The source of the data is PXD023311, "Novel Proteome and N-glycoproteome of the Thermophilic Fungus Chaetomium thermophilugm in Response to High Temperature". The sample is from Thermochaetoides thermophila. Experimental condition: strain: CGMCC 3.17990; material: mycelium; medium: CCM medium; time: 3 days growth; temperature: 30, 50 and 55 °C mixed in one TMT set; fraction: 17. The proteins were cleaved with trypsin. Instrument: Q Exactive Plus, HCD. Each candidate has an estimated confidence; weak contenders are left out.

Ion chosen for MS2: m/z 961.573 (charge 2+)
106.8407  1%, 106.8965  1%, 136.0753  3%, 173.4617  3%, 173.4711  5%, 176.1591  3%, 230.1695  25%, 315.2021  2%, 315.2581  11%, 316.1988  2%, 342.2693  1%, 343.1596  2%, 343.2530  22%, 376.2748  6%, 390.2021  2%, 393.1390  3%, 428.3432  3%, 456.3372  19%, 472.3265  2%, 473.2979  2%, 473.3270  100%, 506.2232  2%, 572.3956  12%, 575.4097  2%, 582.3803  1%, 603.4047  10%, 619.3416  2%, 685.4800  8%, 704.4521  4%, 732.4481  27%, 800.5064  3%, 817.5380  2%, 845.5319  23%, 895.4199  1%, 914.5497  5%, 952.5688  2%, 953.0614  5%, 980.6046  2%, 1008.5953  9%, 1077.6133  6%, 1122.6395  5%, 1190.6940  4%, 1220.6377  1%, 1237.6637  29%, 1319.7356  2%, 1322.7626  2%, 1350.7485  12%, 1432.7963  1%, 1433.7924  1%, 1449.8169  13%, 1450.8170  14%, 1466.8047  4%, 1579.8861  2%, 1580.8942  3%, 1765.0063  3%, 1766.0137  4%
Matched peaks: 376.2748: y1 +K(tmt), 473.3270: y2 +P, 572.3956: y3 +V, 685.4800: y4 +I, 800.5064: y5 +D, 914.5497: y6 +N, 1077.6133: y7 +Y, 1190.6940: y8 +L, 1319.7356: y9 +E, 1466.8047: y10 +F, 1579.8861: y11 +I, 343.2530: b1 +(tmt)-I, 456.3372: b2 +I, 603.4047: b3 +F, 732.4481: b4 +E, 845.5319: b5 +L, 1008.5953: b6 +Y, 1122.6395: b7 +N, 1237.6637: b8 +D, 1350.7485: b9 +I, 1449.8169: b10 +V, 1220.6377: b8-NH3, 1432.7963: b10-NH3, 315.2581: a1, 428.3432: a2, 575.4097: a3, 704.4521: a4, 817.5380: a5, 980.6046: a6, 952.5688: precursor-H2O(2+), 953.0614: precursor-NH3(2+), 343.1596: internal NDI, 390.2021: internal IFE, 393.1390: internal YND, 506.2232: internal LYND, 136.0753: Y immonium, 230.1695: whole tag, 1433.7924: b10-NH3 isotope, 1450.8170: b10 isotope, 1580.8942: y11 isotope
Suggested sequence: (tmt)-IIFELYNDIVPK(tmt)
Confidence: 99%
Molecular formula: C87[13C]8H150N16[15N]2O23
Calculated mass: 1921.1330 Da
Backbone bonds with an ion: 11 of 11
From protein: peptidylprolyl isomerase (CTHT_0046150, G0S9J9)
Species: Chaetomium thermophilum
Measured neutral mass: 1921.131 Da
Order taken from the database: none